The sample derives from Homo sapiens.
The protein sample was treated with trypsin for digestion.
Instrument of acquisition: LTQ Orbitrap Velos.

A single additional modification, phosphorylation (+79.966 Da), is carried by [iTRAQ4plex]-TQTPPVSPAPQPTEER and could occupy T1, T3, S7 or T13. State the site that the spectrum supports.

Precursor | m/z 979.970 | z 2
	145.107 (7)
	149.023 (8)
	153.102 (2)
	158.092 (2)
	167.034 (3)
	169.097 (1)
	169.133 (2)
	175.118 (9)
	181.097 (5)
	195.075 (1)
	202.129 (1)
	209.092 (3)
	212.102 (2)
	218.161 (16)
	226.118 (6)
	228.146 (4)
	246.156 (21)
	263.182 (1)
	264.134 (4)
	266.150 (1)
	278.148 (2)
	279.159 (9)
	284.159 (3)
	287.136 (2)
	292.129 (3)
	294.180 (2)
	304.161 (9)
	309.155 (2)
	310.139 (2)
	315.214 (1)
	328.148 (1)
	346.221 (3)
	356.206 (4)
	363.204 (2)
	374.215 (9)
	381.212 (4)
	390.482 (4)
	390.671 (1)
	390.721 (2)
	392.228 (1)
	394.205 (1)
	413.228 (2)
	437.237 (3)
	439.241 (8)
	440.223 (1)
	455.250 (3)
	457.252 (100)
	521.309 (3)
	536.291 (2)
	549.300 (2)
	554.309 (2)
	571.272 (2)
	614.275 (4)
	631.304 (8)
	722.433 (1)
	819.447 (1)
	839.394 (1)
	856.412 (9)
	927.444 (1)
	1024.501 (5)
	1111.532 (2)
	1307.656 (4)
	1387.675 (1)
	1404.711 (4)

So it is T3: [iTRAQ4plex]-TQT[Phospho]PPVSPAPQPTEER. The site that agrees with b1+ at 246.156 and b2+ at 374.215 is T3 and not T1. A modification at T3 accounts for y10+ at 1111.532, y12+ at 1307.656 and y13+ at 1404.711, whereas one at S7 does not. What is seen for y5+ at 631.304, y7+ at 856.412 and y9+ at 1024.501 fits T3 and does not fit T13.

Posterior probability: 0.99
Peak assignments: 145.107 (intact tag) | 158.092 (y1-NH3+) | 169.097 (int. PA) | 175.118 (y1+) | 218.161 (a1+) | 226.118 (int. PQ) | 246.156 (b1+) | 266.150 (int. PAP) | 284.159 (int. PVS) | 287.136 (y2-NH3+) | 294.180 (int. PPV) | 304.161 (y2+) | 310.139 (int. PTE-H2O) | 328.148 (int. PTE) | 346.221 (a2+) | 356.206 (b2-H2O+) | 374.215 (b2+) | 381.212 (int. PPVS) | 394.205 (int. PAPQ) | 457.252 (b3-H3PO4+) | 549.300 (int. PPVSPA) | 554.309 (b4-H3PO4+) | 614.275 (y5-NH3+) | 631.304 (y5+) | 839.394 (y7-NH3+) | 856.412 (y7+) | 927.444 (y8+) | 1024.501 (y9+) | 1111.532 (y10+) | 1307.656 (y12+) | 1387.675 (y13-NH3+) | 1404.711 (y13+)